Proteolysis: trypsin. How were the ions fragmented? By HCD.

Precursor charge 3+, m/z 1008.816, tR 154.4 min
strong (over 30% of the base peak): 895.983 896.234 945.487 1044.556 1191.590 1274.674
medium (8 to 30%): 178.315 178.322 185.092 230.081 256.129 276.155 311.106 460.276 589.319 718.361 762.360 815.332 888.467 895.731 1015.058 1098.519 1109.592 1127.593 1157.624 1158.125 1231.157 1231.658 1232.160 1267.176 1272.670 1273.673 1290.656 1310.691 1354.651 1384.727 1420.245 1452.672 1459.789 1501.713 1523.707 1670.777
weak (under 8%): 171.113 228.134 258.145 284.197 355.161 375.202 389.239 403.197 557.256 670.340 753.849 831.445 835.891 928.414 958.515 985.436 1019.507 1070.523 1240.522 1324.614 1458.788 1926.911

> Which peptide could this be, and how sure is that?
- GILNGDYDHLPEQAFYM[Oxidation]VGGIEEAIEK | very high, 99%

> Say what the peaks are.
b2+ at 171.11, int LN at 228.13, y2-H2O+ at 258.15, y2+ at 276.16, b3+ at 284.20, int YM[Oxidation] at 311.11, int PEQ at 355.16, y3+ at 389.24, y4+ at 460.28, y5+ at 589.32, y6+ at 718.36, b14-NH3++ at 753.85, b14++ at 762.36, y7+ at 831.45, b15++ at 835.89, y8+ at 888.47, y9+ at 945.49, b9+ at 985.44, y10+ at 1044.56, a10+ at 1070.52, b10+ at 1098.52, y11-CH4SO+ at 1127.59, y11+ at 1191.59, y12-CH4SO+ at 1290.66, b12+ at 1324.61, y12+ at 1354.65, b13+ at 1452.67, y13+ at 1501.71, b14+ at 1523.71, b15+ at 1670.78, y17+ at 1926.91

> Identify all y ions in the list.
y2, y3, y4, y5, y6, y7, y8, y9, y10, y11, y12, y13 and y17.

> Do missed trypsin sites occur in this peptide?
None.